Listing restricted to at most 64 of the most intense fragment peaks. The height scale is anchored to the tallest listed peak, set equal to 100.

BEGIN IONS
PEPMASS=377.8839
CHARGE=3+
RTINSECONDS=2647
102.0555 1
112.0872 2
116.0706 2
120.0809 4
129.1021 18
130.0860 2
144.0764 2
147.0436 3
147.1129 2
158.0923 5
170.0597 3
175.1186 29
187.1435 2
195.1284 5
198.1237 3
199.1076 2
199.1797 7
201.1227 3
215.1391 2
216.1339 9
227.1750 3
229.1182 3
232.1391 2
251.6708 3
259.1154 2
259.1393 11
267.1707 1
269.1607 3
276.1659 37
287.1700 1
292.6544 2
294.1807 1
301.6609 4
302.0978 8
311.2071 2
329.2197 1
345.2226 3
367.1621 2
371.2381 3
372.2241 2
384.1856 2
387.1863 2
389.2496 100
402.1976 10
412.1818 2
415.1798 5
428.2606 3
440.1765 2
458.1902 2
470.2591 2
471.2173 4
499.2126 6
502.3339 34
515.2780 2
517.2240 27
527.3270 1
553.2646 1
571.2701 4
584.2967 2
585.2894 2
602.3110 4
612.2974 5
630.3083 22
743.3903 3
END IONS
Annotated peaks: 112.0872 Imm-R-17 | 158.0923 y1-17 | 175.1186 y1 | 187.1435 internal IT-28 | 195.1284 y3(2+) | 198.1237 b2-18 | 199.1076 b2-17 | 199.1797 internal LL-28 | 201.1227 internal DL-28 | 215.1391 internal IT | 216.1339 b2 | 227.1750 internal LL | 229.1182 internal DL | 251.6708 y4(2+) | 259.1154 b5(2+) | 259.1393 y2-17 | 269.1607 b3-18 | 276.1659 y2 | 287.1700 b3 | 302.0978 internal ADD | 371.2381 y3-18 | 372.2241 y3-17 | 384.1856 b4-18 | 389.2496 y3 | 402.1976 b4 | 415.1798 internal ADDL | 470.2591 b9-18(2+) | 499.2126 b5-18 | 502.3339 y4 | 517.2240 b5 | 602.3110 a6 | 612.2974 b6-18 | 630.3083 b6 | 743.3903 b7
What it could be:
1) SKADDLLITR (confidence 0.98)
Modifications: none | Formula: C48H86N14O17 | Calculated mass: 1130.6295 Da | Mass error: +0.3 ppm | Intensity explained: 81% | Precursor neutral mass: 1130.630 Da | Order not fixed by the main ion series: S1-K2

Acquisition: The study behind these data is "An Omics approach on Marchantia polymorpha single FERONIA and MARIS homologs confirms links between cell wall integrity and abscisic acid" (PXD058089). Organism(s): Marchantia polymorpha. Sample details: run type: fraction series; material: thallus with rhizoids; pooled conditions: Tak-1, Tak-2, Mpfer-1, Mpmri-1; extract: strong cation exchange fractionation; fraction: SCX fraction 8. The protease here was trypsin. Acquisition: HCD on Q Exactive Plus.